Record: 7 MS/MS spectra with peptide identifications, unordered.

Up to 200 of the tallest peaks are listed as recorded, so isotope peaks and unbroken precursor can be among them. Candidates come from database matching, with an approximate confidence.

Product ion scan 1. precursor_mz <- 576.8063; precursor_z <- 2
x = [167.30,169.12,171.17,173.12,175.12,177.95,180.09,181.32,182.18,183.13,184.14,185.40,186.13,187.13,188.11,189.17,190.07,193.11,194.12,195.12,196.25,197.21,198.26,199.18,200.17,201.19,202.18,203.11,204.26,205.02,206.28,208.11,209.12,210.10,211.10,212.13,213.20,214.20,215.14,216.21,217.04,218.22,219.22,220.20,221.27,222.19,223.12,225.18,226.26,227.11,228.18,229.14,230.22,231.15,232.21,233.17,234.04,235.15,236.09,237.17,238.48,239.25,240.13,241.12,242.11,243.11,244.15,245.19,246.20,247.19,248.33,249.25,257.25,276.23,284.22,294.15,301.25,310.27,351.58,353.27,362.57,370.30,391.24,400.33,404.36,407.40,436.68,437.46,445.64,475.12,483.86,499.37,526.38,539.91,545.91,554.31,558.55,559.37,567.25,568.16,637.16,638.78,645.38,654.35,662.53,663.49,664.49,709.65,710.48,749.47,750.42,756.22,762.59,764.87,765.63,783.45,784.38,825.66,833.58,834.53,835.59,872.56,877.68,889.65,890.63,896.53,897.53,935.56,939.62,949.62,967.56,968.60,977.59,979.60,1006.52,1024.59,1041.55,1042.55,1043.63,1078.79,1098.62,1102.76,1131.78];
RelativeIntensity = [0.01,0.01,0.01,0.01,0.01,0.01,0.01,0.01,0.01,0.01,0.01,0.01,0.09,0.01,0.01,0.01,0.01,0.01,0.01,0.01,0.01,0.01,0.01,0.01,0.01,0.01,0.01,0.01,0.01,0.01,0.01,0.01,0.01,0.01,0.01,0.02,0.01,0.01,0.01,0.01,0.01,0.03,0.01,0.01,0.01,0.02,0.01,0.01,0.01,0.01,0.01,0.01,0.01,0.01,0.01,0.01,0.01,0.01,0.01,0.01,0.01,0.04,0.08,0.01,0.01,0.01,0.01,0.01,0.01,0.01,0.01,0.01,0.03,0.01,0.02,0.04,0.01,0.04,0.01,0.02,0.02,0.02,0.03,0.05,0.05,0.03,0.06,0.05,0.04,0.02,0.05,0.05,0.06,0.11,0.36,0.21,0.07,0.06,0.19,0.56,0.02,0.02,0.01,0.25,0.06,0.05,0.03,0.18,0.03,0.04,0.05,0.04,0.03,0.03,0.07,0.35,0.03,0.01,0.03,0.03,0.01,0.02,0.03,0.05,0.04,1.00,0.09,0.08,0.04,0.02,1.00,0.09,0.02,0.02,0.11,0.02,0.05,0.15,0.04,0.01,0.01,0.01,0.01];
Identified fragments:
m/z 967.56: y8
m/z 896.53: y7
m/z 568.16: parent-H2O++
m/z 783.45: y6
m/z 654.35: y5
m/z 567.25: y4
m/z 1006.52: b8
m/z 186.13: b1
m/z 897.53: y7 M+1
m/z 968.60: y8 M+1
m/z 240.13: b2-NH3
m/z 935.56: b7
m/z 404.36: y3
m/z 499.37: b4
m/z 239.25: b2-H2O
m/z 749.47: b6
m/z 784.38: y6 M+1
m/z 257.25: b2
m/z 218.22: y2
m/z 949.62: y8-H2O
Suggested sequence: [+57.0215]-KAIESYWAK
Conf.: highly likely
Other possibilities: none

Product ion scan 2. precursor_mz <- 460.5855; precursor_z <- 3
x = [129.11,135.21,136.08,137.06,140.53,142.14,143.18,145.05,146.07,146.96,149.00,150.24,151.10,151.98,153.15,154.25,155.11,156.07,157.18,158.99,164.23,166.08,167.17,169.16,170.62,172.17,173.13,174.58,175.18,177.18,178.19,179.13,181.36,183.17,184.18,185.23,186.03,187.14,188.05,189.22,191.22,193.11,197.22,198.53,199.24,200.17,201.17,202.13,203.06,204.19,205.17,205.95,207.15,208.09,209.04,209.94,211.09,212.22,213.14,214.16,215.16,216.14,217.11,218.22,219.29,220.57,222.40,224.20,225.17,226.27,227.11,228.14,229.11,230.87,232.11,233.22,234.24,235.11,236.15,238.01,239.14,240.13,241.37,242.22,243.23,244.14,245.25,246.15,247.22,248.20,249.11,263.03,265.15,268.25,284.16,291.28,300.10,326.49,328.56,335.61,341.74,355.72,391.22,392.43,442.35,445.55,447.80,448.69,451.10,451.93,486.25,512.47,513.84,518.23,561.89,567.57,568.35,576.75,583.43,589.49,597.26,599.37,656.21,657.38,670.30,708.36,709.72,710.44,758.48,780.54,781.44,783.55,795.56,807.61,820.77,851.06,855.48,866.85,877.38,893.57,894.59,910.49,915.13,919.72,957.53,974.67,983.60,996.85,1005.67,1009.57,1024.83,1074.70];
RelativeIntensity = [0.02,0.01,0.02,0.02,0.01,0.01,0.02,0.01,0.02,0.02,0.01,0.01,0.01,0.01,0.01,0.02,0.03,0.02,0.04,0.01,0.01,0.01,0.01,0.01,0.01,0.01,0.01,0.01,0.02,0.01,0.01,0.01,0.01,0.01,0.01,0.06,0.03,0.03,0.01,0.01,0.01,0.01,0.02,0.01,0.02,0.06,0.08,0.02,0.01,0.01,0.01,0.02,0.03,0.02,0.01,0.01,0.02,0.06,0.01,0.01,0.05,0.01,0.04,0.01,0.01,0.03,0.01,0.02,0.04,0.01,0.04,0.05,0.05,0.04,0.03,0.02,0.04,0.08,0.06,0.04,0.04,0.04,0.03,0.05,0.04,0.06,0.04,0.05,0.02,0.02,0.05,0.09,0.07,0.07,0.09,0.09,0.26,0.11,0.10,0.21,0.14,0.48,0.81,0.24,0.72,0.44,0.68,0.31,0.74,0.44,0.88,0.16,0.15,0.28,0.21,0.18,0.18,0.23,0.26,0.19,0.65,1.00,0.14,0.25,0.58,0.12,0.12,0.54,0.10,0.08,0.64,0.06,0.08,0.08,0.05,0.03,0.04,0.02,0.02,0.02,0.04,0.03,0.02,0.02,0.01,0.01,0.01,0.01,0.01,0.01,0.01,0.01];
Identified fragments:
m/z 599.37: y5
m/z 486.25: y4
m/z 391.22: b7++
m/z 447.80: b8++
m/z 597.26: b5
m/z 781.44: b7
m/z 670.30: y6
m/z 710.44: b6
m/z 355.72: b6++
m/z 300.10: y5++
m/z 335.61: y6++
m/z 284.16: y2
m/z 268.25: b2
m/z 783.55: y7
m/z 894.59: b8
m/z 155.11: y1
Suggested sequence: K[+8.0142]MLSEIAISDEK[+8.0142]
Conf.: almost certain
Other possibilities: none

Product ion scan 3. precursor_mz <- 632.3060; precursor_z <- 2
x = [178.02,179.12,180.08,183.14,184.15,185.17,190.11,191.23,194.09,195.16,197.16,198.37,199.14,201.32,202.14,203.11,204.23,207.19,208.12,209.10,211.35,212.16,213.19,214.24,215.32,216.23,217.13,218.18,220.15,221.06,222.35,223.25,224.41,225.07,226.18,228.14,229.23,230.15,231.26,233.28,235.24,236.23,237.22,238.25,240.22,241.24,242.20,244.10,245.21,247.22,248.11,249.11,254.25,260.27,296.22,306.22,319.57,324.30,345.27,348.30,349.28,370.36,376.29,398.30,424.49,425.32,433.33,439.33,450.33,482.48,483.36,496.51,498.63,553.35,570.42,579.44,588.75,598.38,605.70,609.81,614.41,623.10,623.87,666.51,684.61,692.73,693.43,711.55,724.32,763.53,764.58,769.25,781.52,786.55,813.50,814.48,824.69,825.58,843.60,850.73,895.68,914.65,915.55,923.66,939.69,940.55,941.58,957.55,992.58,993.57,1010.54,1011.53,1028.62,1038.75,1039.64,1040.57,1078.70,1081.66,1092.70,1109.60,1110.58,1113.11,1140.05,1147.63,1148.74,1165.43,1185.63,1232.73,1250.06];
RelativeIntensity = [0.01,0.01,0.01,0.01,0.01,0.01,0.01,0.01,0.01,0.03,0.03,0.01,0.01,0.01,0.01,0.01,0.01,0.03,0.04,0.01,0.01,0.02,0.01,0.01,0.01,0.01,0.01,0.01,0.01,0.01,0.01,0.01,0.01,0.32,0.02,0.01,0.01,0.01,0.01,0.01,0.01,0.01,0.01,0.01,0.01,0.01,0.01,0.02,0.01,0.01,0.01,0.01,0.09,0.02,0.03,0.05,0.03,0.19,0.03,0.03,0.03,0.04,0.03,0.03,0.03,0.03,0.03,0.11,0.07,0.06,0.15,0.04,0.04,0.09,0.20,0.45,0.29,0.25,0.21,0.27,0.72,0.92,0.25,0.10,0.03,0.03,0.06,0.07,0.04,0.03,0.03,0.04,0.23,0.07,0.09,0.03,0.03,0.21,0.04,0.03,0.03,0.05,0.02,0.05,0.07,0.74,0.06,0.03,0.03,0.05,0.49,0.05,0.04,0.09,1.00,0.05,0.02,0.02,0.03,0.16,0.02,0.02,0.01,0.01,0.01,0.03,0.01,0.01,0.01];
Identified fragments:
m/z 1039.64: y9
m/z 623.10: parent-H2O++
m/z 940.55: y8
m/z 1010.54: b9
m/z 225.07: b2
m/z 588.75: y10++
m/z 598.38: y5
m/z 781.52: b7
m/z 825.58: y7
m/z 324.30: b3
m/z 1109.60: b10
m/z 483.36: y4
m/z 439.33: b4
m/z 666.51: b6
m/z 254.25: y2
m/z 553.35: b5
m/z 711.55: y6
m/z 941.58: y8 M+1
m/z 693.43: y6-H2O
m/z 1040.57: y9 M+1
m/z 306.22: b3-H2O
m/z 993.57: b9-NH3
m/z 1011.53: b9 M+1
m/z 992.58: b9-H2O
m/z 763.53: b7-H2O
m/z 207.19: b2-H2O
m/z 296.22: a3
m/z 197.16: a2
m/z 1110.58: b10 M+1
Suggested sequence: SHVDNIDNDVK[+8.0142]
Conf.: almost certain
Other possibilities: none

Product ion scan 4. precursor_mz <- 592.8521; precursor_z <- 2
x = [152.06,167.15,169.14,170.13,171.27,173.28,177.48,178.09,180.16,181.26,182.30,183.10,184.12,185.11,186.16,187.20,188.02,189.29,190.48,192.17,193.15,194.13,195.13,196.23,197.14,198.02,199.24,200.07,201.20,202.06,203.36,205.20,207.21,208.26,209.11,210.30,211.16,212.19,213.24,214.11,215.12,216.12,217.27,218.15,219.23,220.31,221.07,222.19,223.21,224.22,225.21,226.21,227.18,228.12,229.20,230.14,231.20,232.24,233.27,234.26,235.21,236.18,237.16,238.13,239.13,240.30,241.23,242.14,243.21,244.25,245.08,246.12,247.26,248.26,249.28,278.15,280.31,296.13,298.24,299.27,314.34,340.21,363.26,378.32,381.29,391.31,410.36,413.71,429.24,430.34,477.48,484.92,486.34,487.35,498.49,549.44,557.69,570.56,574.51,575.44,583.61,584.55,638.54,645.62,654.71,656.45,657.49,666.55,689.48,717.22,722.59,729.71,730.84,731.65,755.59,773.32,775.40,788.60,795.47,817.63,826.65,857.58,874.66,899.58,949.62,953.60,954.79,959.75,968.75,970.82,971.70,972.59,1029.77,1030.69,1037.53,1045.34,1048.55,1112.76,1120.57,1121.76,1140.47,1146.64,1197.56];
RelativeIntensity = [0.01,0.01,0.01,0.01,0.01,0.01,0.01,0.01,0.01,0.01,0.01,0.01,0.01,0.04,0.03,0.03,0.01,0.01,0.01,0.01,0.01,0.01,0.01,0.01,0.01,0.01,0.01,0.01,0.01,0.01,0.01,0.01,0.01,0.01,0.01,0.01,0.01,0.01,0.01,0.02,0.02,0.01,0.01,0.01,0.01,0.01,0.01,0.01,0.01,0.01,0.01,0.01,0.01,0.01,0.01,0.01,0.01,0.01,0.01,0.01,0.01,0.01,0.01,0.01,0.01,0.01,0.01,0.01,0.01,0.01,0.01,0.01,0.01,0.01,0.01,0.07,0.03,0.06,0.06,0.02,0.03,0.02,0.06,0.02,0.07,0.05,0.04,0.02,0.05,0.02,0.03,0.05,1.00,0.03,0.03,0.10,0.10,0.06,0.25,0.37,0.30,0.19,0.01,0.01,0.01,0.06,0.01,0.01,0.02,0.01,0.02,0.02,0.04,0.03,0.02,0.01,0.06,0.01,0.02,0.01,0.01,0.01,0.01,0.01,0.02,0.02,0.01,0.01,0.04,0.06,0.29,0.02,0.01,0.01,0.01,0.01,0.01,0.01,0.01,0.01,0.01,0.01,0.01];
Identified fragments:
m/z 486.34: y9++
m/z 583.61: parent-H2O++
m/z 971.70: y9
m/z 214.11: b2
m/z 972.59: y9 M+1
Suggested sequence: NVPVNK[+8.0142]DAIAK[+8.0142]
Conf.: almost certain
Other possibilities: none

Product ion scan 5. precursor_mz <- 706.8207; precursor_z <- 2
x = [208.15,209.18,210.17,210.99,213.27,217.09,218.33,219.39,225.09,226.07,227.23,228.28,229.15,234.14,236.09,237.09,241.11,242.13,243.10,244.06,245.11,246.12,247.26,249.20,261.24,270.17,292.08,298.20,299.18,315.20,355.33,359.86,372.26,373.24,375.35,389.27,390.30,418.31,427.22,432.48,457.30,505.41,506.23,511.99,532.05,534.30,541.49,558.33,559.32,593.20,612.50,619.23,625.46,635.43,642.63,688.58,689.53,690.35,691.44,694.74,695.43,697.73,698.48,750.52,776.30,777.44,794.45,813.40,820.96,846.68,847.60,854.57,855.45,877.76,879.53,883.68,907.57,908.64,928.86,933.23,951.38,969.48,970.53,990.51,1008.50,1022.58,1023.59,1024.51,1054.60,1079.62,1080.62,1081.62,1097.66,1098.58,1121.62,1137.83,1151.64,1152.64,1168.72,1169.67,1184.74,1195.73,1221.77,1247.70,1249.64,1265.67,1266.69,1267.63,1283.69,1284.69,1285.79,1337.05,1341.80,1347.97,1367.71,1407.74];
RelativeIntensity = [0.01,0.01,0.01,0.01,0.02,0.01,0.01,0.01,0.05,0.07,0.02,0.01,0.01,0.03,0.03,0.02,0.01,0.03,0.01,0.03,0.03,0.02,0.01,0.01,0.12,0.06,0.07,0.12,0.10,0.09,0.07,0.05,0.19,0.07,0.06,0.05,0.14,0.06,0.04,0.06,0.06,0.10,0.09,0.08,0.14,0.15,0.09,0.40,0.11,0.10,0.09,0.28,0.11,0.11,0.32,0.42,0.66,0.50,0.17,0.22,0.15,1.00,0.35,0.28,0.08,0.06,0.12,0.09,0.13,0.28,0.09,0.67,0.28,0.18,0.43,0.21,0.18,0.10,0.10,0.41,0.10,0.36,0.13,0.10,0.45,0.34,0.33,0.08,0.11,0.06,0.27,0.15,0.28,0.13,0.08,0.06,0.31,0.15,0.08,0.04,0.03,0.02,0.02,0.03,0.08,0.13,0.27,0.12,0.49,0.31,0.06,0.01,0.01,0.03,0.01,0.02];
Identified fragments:
m/z 697.73: parent-H2O++
m/z 854.57: y6
m/z 1283.69: y9
m/z 558.33: b4
m/z 969.48: y7
m/z 1022.58: b7
m/z 642.63: y9++
m/z 1284.69: y9 M+1
m/z 1151.64: b8
m/z 1097.66: y8
m/z 855.45: y6 M+1
m/z 1080.62: y8-NH3
m/z 1266.69: y9-NH3
m/z 372.26: y3-H2O
m/z 907.57: b6
m/z 1152.64: b8 M+1
m/z 1081.62: y8-NH3 M+1
m/z 390.30: y3
m/z 1265.67: b9
m/z 970.53: y7 M+1
m/z 1098.58: y8 M+1
m/z 298.20: b2-NH3
m/z 1267.63: y9-NH3 M+1
m/z 261.24: y2
m/z 559.32: b4 M+1
m/z 505.41: y4
m/z 908.64: b6 M+1
m/z 315.20: b2
m/z 541.49: b4-NH3
m/z 1079.62: y8-H2O
m/z 1247.70: b9-H2O
Suggested sequence: KWQDYWDENK with an M+1 precursor
Conf.: almost certain
Other possibilities: none

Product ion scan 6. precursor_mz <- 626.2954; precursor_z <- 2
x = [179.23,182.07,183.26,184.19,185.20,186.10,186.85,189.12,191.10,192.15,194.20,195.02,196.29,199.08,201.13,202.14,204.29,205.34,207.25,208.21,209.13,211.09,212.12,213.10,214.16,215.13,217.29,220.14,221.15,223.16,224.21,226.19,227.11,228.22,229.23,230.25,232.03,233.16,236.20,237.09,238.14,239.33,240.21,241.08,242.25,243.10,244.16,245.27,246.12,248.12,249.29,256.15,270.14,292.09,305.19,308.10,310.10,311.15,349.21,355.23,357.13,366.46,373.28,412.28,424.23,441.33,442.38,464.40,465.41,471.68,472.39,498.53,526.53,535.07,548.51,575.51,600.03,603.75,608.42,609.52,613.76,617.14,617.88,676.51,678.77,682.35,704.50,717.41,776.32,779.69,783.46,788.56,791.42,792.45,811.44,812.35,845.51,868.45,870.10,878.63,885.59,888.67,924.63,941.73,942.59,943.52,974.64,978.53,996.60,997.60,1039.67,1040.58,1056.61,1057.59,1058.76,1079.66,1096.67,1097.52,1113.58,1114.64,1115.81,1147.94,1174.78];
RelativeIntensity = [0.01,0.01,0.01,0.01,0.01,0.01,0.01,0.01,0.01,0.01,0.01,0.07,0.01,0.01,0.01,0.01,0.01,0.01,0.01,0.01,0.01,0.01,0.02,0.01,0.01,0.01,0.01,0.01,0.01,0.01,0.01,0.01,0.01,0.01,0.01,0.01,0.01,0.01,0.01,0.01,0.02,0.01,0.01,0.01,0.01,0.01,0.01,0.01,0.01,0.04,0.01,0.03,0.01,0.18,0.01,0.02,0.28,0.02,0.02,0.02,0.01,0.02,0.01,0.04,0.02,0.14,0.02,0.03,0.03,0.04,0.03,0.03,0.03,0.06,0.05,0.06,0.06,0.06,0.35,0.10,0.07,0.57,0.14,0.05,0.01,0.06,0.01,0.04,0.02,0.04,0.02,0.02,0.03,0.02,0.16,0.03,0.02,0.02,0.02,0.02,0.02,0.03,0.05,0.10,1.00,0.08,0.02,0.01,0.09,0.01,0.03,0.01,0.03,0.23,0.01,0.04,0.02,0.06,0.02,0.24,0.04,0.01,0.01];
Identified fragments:
m/z 942.59: y8
m/z 617.14: parent-H2O++
m/z 310.10: b3
m/z 1114.64: y10
m/z 1057.59: y9
m/z 292.09: b3-H2O
m/z 811.44: b7
m/z 441.33: y4
m/z 996.60: b9
m/z 943.52: y8 M+1
m/z 195.02: b2
m/z 682.35: b6
m/z 924.63: y8-H2O
m/z 717.41: y6
m/z 1115.81: y10 M+1
m/z 1079.66: b10-H2O
m/z 812.35: b7 M+1
m/z 256.15: y2
m/z 442.38: y4 M+1
m/z 783.46: a7
m/z 868.45: b8
m/z 845.51: y7
m/z 1096.67: y10-H2O
m/z 424.23: y4-NH3
m/z 1058.76: y9 M+1
m/z 997.60: b9 M+1
Suggested sequence: HGDPQFEGQTK[+8.0142]
Conf.: almost certain
Other possibilities: none

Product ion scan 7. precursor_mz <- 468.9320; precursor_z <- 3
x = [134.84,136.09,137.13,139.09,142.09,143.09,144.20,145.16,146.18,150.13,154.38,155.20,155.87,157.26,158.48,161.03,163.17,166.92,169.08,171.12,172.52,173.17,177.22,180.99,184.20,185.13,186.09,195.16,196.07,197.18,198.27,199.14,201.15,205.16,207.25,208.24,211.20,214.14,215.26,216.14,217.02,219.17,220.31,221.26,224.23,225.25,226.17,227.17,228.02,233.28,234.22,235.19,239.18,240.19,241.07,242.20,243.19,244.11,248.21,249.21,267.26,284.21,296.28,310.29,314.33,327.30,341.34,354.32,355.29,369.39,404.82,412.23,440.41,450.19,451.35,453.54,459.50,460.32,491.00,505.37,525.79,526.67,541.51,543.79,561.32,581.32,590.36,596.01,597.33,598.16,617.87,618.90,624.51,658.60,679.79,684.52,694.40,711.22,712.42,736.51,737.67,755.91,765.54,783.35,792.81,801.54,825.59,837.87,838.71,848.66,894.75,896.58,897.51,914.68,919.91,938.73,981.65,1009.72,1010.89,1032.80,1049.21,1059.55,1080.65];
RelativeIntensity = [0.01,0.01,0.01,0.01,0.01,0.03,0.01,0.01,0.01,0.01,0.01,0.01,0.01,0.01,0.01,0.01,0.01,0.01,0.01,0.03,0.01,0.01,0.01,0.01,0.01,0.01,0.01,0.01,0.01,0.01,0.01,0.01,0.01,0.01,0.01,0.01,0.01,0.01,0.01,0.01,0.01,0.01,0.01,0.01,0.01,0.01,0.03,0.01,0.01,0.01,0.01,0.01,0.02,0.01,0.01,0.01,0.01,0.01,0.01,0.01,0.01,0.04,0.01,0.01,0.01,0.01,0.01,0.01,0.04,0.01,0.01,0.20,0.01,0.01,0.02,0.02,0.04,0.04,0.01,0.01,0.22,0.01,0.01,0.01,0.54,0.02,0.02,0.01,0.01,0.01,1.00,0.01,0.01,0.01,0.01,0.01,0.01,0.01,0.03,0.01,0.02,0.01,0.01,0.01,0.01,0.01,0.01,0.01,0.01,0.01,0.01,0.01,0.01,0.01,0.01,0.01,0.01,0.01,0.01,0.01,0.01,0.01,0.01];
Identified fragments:
m/z 617.87: y11++
m/z 561.32: y10++
m/z 525.79: y9++
m/z 412.23: y11+++
m/z 284.21: b3
m/z 355.29: b4
m/z 460.32: y8-H2O++
m/z 171.12: b2
m/z 226.17: y2
m/z 143.09: a2
m/z 581.32: b11-H2O++
Suggested sequence: GLLAIESVR[+10.0083]DDAK[+8.0142]
Conf.: highly likely
Other possibilities: none

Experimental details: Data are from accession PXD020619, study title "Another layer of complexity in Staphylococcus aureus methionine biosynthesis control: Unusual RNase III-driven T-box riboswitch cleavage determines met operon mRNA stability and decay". The biological source of the sample is Staphylococcus aureus subsp. aureus str. Newman. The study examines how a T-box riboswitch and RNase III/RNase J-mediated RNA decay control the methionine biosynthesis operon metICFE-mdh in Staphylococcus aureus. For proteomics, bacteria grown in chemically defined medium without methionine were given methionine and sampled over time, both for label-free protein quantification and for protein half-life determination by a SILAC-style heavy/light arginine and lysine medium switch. For digestion, trypsin was used. The fragment scans are low resolution (about ±0.5 m/z).